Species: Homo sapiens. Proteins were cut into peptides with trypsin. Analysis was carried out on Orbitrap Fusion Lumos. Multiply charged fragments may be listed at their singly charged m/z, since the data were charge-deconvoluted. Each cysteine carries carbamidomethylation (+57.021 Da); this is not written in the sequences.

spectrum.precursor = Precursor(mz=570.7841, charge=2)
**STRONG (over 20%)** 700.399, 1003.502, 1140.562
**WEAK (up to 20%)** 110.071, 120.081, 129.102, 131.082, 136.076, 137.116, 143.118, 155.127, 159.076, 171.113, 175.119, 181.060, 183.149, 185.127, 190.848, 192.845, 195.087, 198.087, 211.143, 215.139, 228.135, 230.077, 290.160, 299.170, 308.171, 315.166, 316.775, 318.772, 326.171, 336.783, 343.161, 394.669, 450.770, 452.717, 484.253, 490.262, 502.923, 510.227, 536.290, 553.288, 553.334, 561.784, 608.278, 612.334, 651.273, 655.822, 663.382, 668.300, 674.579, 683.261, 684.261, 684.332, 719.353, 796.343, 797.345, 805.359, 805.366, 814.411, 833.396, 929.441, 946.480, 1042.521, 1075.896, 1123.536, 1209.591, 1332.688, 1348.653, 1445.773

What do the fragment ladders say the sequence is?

From precursor m/z 570.7841 and charge 2+, the neutral mass comes to 1139.554 Da.

y series from the C-terminal end, starting value H2O + H+ (19.018):
y1 185.127: +166.109 = R(+10.01)
y2 299.170: +114.043 = N
y? 719.353: +420.183 = a stretch of undetermined residues
y? 833.396: +114.043 = N
y? 946.480: +113.084 = L/I
y? 1003.502: +57.022 = G
End of the y ladder to MH+: 137.06 = H

Beginning at a proton (1.007), read the b ions from the N-terminus:
b2 195.087: +194.080 = a mass that would fit G + H
b3 308.171: +113.084 = L/I

That gives HGLN<gap 420.183>NR[Label:13C(6)15N(4)]; these steps do not settle the rest. Any L could be I.

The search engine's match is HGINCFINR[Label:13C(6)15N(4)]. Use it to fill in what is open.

420.183 Da is C[Carbamidomethyl]FI, whose residues add up to 420.183.
Whole peptide: calculated 1139.553 Da, measured 1139.554.

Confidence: almost certain
Labelled peaks: {"y1": 185.127, "y2": 299.170, "y5": 719.353, "y6": 833.396, "y7": 946.480, "y8": 1003.502, "b2": 195.087, "b3": 308.171, "b3-H2O": 290.160, "parent-H2O++": 561.784, "parent": 1140.562, "imm. H": 110.071, "imm. F": 120.081}